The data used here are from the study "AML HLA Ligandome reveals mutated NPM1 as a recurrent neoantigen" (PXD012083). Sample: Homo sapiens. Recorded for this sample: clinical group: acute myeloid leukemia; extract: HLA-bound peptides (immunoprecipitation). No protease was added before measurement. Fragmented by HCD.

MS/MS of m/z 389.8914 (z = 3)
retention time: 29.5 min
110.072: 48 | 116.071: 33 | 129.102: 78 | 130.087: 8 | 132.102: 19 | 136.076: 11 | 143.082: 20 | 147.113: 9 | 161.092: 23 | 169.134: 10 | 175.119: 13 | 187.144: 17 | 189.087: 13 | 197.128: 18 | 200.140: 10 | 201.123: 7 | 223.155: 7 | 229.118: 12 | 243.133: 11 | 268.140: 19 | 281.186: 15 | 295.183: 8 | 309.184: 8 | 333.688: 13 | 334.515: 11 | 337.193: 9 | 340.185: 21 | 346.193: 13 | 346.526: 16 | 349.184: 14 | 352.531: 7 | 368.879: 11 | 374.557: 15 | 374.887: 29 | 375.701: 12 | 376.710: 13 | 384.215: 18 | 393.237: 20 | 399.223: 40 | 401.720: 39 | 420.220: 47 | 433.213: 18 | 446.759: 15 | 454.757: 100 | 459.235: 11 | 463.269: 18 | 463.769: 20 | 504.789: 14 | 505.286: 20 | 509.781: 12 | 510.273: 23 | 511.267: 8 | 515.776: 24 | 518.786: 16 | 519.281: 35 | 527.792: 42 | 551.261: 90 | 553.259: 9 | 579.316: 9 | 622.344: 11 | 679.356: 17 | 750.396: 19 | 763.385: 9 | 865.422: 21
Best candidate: [Gln->pyro-Glu]-QRIERNKQL
Certainty: near certain, 98%
Modifications: cyclisation to pyroglutamate on the N-terminus
Molecular formula: C49H86N18O15
Matched intensity: 18%
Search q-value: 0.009
Neutral mass: 1166.652 Da
Order not fixed by the main ion series: Q1-R2, I3-E4, N6-K7
Fragment matches:
ion	m/z
y1	132.102
y2-NH3	243.133
b2	268.140
b5++	333.688
prec-NH3+++	384.215
b7++	454.757
b8-H2O++	509.781
b4	510.273
b8++	518.786
b6-NH3	763.385
Probably mixed in: STIDAKMASSR, charge 3, m/z 389.53; its peaks: y1 175.119, b2 189.087, y3 349.184, y4 420.220, y5 551.261, y6 679.356, y7 750.396, y8 865.422